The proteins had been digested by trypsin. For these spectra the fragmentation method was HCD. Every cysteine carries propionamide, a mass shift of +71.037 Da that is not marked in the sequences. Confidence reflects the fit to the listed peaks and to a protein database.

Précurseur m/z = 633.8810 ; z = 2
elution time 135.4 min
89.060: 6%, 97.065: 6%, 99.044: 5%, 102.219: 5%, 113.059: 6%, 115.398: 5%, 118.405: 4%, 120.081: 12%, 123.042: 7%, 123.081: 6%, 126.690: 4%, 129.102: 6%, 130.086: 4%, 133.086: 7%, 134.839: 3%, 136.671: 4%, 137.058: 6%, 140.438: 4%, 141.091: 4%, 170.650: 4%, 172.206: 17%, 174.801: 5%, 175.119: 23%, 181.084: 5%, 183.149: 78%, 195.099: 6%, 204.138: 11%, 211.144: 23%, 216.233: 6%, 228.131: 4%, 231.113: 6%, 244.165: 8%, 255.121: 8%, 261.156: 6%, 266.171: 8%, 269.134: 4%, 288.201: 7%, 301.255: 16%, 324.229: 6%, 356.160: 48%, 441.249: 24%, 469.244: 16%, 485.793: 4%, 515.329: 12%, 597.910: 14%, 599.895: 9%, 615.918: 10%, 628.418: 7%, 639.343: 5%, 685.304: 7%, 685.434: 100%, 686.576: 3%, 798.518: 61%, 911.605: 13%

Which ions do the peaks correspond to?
{"y6": 685.434, "int PI-CO": 183.149, "y7": 798.518, "b3": 356.160, "a4": 441.249, "y1": 175.119, "int PI": 211.144, "b4": 469.244, "y8": 911.605, "immonium F": 120.081, "y4": 515.329, "y2": 288.201, "y5": 628.418, "a2": 231.113, "int PIL": 324.229, "b6": 639.343}

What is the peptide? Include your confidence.
(pyro)-QFPILGLNLLR
Match confidence: 0.99
Could also be: none found

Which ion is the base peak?
The ion y6 gives the peak at m/z 685.434; it corresponds to the last 6 residues (GLNLLR), charge 1+.